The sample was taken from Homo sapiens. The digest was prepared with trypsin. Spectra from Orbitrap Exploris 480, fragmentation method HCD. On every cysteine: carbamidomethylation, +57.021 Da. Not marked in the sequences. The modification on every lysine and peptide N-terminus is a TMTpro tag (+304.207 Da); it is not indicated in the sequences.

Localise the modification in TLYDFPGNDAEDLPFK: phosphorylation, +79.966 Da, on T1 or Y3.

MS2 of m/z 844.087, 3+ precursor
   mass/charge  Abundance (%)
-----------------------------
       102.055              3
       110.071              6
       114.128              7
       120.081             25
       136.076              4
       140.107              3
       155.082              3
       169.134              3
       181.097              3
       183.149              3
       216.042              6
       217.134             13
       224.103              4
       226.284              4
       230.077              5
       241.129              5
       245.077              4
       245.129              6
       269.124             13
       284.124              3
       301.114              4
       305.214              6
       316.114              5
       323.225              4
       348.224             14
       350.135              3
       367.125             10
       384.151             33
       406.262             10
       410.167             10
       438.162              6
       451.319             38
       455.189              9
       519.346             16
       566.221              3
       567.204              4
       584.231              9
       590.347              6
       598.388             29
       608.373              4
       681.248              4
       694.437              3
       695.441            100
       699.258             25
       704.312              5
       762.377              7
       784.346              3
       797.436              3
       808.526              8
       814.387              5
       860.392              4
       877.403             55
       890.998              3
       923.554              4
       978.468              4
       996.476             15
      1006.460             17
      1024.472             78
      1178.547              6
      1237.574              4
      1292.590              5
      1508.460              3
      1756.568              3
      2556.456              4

The modification is assigned to Y3: TLY(ph)DFPGNDAEDLPFK. Looking at b1 at 406.262 and b2 at 519.346, the match is with Y3, not with T1.

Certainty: 0.99
Ions assigned:
451.319  y1
598.388  y2
695.441  y3
348.224  y3++
808.526  y4
923.554  y5
1006.460  y14++
406.262  b1
519.346  b2
762.377  b3
877.403  b4
1024.472  b5
1178.547  b7
1292.590  b8
996.476  a5
155.082  int(PG)
217.134  int(FP-CO)
230.077  int(ND)
245.077  int(ED)
245.129  int(FP)
269.124  int(PGN)
301.114  int(NDA)
316.114  int(DAE)
384.151  int(PGND)
455.189  int(PGNDA)
584.231  int(PGNDAE)
102.055  imm(E)
120.081  imm(F)
136.076  imm(Y)
216.042  imm(Y(ph))
305.214  cleaved tag